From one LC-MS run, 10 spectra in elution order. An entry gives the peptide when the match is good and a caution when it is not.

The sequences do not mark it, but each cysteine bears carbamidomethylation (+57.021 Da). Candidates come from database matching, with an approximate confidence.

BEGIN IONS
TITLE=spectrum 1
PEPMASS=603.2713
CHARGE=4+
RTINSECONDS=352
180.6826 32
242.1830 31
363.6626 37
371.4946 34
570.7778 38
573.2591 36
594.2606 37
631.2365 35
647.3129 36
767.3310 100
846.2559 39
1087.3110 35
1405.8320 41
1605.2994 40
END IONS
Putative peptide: SESSQREGRGESENAGTNQETR as its M+1 isotope
Assignment confidence: 60%
Also possible: none found
What each peak is: 767.3310 [b14^2+], 647.3129 [y5]

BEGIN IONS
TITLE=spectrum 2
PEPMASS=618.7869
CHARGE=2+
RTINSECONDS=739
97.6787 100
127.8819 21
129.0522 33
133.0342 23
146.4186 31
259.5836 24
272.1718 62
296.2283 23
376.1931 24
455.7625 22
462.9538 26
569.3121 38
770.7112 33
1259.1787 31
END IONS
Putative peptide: DNNWRYDPR as its M+1 isotope
Assignment confidence: 35%
Also possible: none found
What each peak is: 272.1718 [y2]

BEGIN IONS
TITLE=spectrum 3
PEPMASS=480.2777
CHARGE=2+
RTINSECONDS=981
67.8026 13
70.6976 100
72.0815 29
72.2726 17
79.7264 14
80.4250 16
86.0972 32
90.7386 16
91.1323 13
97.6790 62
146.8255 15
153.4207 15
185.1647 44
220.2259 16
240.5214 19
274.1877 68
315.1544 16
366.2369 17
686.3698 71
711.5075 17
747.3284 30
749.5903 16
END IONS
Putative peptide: SRTRSPVR as its M+1 isotope
Assignment confidence: 30%
Also possible: none found
What each peak is: 274.1877 [y2], 72.0815 [imm. V]

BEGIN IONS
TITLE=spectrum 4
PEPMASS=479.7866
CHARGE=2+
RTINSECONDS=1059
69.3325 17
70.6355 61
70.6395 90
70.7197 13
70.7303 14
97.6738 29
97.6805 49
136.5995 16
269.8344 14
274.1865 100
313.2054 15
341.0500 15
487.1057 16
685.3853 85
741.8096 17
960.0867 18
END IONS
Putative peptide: not identified

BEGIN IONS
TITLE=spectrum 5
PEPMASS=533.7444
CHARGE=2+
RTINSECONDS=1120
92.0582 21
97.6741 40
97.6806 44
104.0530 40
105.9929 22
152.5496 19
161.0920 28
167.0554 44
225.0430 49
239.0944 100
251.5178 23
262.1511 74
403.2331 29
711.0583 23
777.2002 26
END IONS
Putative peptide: no confident match

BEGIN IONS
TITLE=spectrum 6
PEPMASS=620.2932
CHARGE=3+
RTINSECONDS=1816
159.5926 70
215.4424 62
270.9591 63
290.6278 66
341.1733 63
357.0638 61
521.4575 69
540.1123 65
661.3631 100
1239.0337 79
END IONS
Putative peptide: unassigned

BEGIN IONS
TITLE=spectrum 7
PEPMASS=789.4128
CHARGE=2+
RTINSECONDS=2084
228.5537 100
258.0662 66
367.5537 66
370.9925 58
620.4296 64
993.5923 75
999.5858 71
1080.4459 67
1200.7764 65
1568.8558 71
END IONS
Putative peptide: FVDSEQRDLALQR as its M+1 isotope
Assignment confidence: 35%
Also possible: none found
What each peak is: 999.5858 [y8]

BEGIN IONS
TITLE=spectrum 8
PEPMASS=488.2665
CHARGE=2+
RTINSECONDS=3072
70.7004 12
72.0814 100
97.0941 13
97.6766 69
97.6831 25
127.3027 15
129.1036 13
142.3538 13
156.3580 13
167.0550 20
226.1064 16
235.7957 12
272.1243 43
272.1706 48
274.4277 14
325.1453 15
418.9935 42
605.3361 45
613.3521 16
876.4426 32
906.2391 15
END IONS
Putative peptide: no peptide assigned

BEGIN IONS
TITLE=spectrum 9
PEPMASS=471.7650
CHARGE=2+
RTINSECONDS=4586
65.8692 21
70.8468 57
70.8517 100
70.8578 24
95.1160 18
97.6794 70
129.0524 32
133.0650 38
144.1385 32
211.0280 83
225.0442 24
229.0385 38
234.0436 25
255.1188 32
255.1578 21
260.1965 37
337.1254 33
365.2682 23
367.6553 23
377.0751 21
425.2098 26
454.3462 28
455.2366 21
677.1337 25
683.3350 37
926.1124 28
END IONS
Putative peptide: not identified

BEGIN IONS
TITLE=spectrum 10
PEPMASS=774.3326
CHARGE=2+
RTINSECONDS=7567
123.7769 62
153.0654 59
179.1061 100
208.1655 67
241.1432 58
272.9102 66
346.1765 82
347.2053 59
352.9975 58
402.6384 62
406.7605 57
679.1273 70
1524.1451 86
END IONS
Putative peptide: not identified

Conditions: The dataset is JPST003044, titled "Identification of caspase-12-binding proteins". Derived from Homo sapiens. Strep-Tactin affinity enrichment from cell lysates; acetone precipitation, TCEP/iodoacetamide, trypsin digestion, StageTip desalting; nanoLC C18 (25 cm) on Q Exactive Plus, data-dependent acquisition. Sample conditions: strain: HEK293; material: cell lysate; genotype: stably expressing Strep-tagged cat caspase-12; extract: Strep-Tactin affinity purification; method: nanoLC C18, Q Exactive Plus, data-dependent acquisition. The digesting enzyme was trypsin. The technique used to fragment the peptides was HCD.